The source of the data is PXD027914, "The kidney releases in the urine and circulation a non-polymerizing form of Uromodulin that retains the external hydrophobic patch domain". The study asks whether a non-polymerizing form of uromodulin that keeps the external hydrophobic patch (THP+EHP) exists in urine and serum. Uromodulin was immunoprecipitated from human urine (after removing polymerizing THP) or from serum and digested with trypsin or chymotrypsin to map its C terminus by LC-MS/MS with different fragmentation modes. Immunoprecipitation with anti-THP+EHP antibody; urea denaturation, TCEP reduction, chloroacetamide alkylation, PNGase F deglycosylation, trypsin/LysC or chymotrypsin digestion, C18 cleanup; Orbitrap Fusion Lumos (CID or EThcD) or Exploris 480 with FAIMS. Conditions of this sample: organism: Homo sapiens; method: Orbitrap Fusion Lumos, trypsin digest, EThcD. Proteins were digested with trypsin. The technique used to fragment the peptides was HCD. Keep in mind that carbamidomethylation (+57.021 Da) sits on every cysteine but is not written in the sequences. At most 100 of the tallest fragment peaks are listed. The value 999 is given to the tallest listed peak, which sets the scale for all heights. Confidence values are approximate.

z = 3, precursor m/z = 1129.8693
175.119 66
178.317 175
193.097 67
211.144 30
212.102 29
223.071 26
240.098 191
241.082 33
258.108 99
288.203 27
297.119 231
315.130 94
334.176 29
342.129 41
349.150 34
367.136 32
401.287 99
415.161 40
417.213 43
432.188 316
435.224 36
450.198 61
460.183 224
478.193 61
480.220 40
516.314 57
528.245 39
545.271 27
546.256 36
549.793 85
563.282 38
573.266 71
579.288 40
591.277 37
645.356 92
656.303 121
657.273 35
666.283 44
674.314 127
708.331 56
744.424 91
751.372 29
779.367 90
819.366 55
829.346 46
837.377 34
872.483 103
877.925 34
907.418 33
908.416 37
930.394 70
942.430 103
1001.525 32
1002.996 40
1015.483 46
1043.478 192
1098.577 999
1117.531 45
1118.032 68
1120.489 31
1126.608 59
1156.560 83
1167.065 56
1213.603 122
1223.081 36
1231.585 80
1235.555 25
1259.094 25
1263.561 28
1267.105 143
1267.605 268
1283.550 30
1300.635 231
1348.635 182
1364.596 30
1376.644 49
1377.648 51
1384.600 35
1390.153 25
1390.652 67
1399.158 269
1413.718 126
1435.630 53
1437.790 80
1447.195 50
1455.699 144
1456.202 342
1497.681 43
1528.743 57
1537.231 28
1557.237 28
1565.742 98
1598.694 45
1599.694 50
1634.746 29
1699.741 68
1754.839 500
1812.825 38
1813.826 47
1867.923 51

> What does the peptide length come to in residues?
A total of 29 residues.

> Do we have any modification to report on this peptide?
None.

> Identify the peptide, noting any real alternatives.
EQGYLTYAEVNDHLPEDISDPEQVEDIIR
Assignment confidence: confident, 99%
Close rivals: none

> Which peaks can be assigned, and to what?
  175.119 y1
  288.203 y2
  401.287 y3
  516.314 y4
  645.356 y5
  744.424 y6
  872.483 y7
  1001.525 y8
  1098.577 y9
  549.793 y9++
  1213.603 y10
  1300.635 y11
  1413.718 y12
  1528.743 y13
  1754.839 y15
  877.925 y15++
  1867.923 y16
  1002.996 y17++
  1117.531 y19++
  1167.065 y20++
  1231.585 y21++
  1267.105 y22++
  1348.635 y23++
  1399.158 y24++
  1455.699 y25++
  1537.231 y26++
  1565.742 y27++
  258.108 b2
  315.130 b3
  478.193 b4
  591.277 b5
  1223.081 y21-NH3++
  1390.153 y24-H2O++
  1390.652 y24-NH3++
  1447.195 y25-NH3++
  1557.237 y27-NH3++
  240.098 b2-H2O
  241.082 b2-NH3
  297.119 b3-H2O
  460.183 b4-H2O
  573.266 b5-H2O
  674.314 b6-H2O
  837.377 b7-H2O
  908.416 b8-H2O
  450.198 a4
  563.282 a5
  211.144 int LP
  334.176 int GYL
  342.129 int PED
  349.150 int QGY
  367.136 int NDH
  435.224 int GYLT
  480.220 int NDHL
  657.273 int PEDISD
  1118.032 y19++ isotope
  1267.605 y22++ isotope
  1456.202 y25++ isotope

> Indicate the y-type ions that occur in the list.
y1, y2, y3, y4, y5, y6, y7, y8, y9, y10, y11, y12, y13, y15, y16, y17, y19, y20, y21, y22, y23, y24, y25, y26 and y27.

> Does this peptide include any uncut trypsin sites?
Zero missed sites.

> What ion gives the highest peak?
Peak at m/z 1098.577, assigned y9: the last 9 residues (PEQVEDIIR), charge 1+.

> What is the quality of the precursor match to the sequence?
m/z (calc) = 1129.8670; error = +2.1 ppm.